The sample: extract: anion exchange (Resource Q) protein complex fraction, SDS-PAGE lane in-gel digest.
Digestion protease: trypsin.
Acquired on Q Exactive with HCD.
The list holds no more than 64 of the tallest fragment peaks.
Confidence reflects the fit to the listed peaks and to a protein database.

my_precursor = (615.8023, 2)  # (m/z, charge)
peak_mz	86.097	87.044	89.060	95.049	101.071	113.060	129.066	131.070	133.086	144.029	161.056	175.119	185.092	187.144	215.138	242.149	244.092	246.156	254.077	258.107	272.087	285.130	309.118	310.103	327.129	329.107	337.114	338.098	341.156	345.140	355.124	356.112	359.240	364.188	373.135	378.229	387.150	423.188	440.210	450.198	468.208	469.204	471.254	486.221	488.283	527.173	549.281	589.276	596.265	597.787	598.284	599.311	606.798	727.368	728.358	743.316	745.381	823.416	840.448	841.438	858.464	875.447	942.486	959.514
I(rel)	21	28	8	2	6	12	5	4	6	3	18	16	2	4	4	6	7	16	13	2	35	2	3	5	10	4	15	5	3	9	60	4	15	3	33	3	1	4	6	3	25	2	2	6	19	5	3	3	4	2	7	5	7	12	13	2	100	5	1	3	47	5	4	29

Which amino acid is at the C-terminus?
R (arginine).

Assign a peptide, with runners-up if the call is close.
{"[+27.9949]-DQTLQEELAR": "90%"}

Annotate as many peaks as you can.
{"86.097": "imm(L/I)", "101.071": "imm(Q)", "144.029": "b1", "175.119": "y1", "187.144": "int TL-CO", "215.138": "int TL", "242.149": "int LQ", "244.092": "a2", "246.156": "y2", "254.077": "b2-H2O", "258.107": "int QE", "272.087": "b2", "345.140": "a3", "355.124": "b3-H2O", "356.112": "b3-NH3", "359.240": "y3", "364.188": "y6-H2O(2+)", "373.135": "b3", "387.150": "int QEE", "468.208": "b4-H2O", "471.254": "y4-NH3", "486.221": "b4", "488.283": "y4", "596.265": "b5-H2O", "599.311": "y5-H2O", "606.798": "precursor-H2O(2+)", "727.368": "y6-H2O", "728.358": "y6-NH3", "743.316": "b6", "745.381": "y6", "840.448": "y7-H2O", "841.438": "y7-NH3", "858.464": "y7", "942.486": "y8-NH3", "959.514": "y8"}

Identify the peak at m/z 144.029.
The ion b1 accounts for m/z 144.029: the first residue (D), charge 1+.